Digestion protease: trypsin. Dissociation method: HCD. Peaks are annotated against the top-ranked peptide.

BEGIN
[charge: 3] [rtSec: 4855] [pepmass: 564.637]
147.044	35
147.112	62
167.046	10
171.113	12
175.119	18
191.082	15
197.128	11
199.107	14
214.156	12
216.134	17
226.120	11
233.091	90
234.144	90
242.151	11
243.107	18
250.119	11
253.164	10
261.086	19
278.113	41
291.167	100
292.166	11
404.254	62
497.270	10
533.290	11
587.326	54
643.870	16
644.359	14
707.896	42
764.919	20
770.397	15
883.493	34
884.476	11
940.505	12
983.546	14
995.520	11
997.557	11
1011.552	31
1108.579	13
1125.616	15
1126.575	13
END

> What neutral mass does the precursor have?
Using (m/z − 1.00728) × 3, the mass is 1690.889 Da.

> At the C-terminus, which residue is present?
Residue: lysine (K).

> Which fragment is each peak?
  147.112 y1
  171.113 internal LG
  214.156 internal QI-CO
  216.134 y2-H2O
  234.144 y2
  242.151 internal QI
  243.107 internal NQ
  250.119 a2
  261.086 b2-NH3
  278.113 b2
  291.167 y3
  404.254 y4
  533.290 y5
  587.326 y10++
  643.870 y11++
  707.896 y12++
  764.919 y13++

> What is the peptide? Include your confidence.
YNQILRIEEELGSK - 0.99

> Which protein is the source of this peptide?
phosphopyruvate hydratase (ENO1, A0A3Q2IEM4), residues 530 to 543; number of other genes with the same peptide: 1.

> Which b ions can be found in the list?
b2.

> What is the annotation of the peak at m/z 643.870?
Peak m/z 643.870 -> y11++: the last 11 residues (ILRIEEELGSK), charge 2+.

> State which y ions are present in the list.
y1, y2, y3, y4, y5, y10, y11, y12 and y13.